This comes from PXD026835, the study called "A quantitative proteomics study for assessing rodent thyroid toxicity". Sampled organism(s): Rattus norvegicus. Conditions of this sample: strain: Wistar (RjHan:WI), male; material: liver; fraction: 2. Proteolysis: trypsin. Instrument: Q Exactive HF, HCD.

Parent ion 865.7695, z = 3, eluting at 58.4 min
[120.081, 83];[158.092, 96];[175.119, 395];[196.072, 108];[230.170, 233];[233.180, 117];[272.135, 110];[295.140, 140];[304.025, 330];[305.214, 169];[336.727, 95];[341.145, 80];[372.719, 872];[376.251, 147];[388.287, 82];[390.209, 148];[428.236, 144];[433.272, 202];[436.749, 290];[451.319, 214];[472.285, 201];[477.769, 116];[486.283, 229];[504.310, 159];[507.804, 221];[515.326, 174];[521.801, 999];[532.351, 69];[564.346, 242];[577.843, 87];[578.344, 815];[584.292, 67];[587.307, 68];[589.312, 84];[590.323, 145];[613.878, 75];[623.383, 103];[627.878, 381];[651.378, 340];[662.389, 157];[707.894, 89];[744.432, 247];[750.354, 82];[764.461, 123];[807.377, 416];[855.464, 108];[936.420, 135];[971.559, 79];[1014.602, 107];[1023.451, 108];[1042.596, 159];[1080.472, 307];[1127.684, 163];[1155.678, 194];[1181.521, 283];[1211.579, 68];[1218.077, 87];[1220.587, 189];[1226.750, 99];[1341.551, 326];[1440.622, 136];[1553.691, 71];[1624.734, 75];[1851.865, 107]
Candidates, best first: {"[+304.2071]-ARPDQVALVC[+57.0215]TGSEGC[+57.0215]SITNR": 0.99}
Modified residues: a TMTpro tag on the N-terminus, carbamidomethylation on C10 and carbamidomethylation on C16
Formula: C99[13C]7H180N32[15N]2O37S2
Organism: Rattus norvegicus
Specificity: one end was not made by the enzyme
Annotated peaks:
[120.081, 83] n/a;[158.092, 96] y1-NH3;[175.119, 395] y1;[196.072, 108] n/a;[230.170, 233] n/a;[233.180, 117] n/a;[272.135, 110] y2-NH3;[295.140, 140] n/a;[304.025, 330] n/a;[305.214, 169] cleaved tag;[336.727, 95] n/a;[341.145, 80] internal PDQ;[372.719, 872] b4++;[376.251, 147] b1;[388.287, 82] n/a;[390.209, 148] y3;[428.236, 144] b5-NH3++;[433.272, 202] n/a;[436.749, 290] b5++;[451.319, 214] n/a;[472.285, 201] n/a;[477.769, 116] b6-NH3++;[486.283, 229] b6++;[504.310, 159] n/a;[507.804, 221] n/a;[515.326, 174] b2-NH3;[521.801, 999] b7++;[532.351, 69] b2;[564.346, 242] n/a;[577.843, 87] n/a;[578.344, 815] b8++;[584.292, 67] n/a;[587.307, 68] n/a;[589.312, 84] n/a;[590.323, 145] y5;[613.878, 75] n/a;[623.383, 103] n/a;[627.878, 381] b9++;[651.378, 340] n/a;[662.389, 157] n/a;[707.894, 89] b10++;[744.432, 247] b4;[750.354, 82] y6;[764.461, 123] n/a;[807.377, 416] y7;[855.464, 108] b5-NH3;[936.420, 135] y8;[971.559, 79] b6;[1014.602, 107] a7;[1023.451, 108] y9;[1042.596, 159] b7;[1080.472, 307] y10;[1127.684, 163] a8;[1155.678, 194] b8;[1181.521, 283] y11;[1211.579, 68] n/a;[1218.077, 87] n/a;[1220.587, 189] n/a;[1226.750, 99] n/a;[1341.551, 326] y12;[1440.622, 136] y13;[1553.691, 71] y14;[1624.734, 75] y15;[1851.865, 107] y17